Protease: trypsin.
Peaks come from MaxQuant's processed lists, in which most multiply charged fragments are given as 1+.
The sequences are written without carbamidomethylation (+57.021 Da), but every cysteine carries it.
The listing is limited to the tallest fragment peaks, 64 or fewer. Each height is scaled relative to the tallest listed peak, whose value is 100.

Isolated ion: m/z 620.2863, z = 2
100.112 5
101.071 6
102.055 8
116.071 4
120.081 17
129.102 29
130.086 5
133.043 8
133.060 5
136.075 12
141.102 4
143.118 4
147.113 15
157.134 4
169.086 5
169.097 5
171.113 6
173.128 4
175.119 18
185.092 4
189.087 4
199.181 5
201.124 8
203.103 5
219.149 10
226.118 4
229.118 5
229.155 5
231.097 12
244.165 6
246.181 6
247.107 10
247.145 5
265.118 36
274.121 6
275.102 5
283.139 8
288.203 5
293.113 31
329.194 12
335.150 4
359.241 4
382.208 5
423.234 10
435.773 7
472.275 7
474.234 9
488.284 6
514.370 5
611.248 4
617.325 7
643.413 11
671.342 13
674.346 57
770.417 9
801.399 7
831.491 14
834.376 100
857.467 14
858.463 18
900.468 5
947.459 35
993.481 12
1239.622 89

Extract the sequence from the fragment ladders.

The uncharged mass of the precursor at m/z 620.2863 (2+) is 1238.558 Da.

Here is the y series, read from the C-terminus and starting from water plus a proton (19.018):
y1 175.119: +156.101 = R
y2 288.203: +113.084 = L/I
y3 359.241: +71.038 = A
y4 488.284: +129.043 = E
y5 617.325: +129.041 = E
y6 674.346: +57.021 = G
y7 834.376: +160.030 = C(+57.02)
y8 947.459: +113.083 = L/I
Last y -> MH+ (whole peptide): 292.11 = a gap that may be E + Y (this step gives no order)

So far the sequence reads {292.11}LCGEEALR, with masses in place of the unread parts. Mass does not tell L from I, so L stands for either.

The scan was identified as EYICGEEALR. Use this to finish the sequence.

Gap 292.11 -> EY (292.106)
The peptide's calculated mass is 1238.560 Da.

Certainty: almost certain
Peak identities: [(175.119, "y1+"), (288.203, "y2+"), (359.241, "y3+"), (488.284, "y4+"), (617.325, "y5+"), (674.346, "y6+"), (834.376, "y7+"), (947.459, "y8+"), (474.234, "y8++"), (293.113, "b2+"), (275.102, "b2-H2O+"), (102.055, "a1+"), (265.118, "a2+"), (274.121, "internal IC"), (133.043, "imm. C(cam)"), (136.075, "imm. Y")]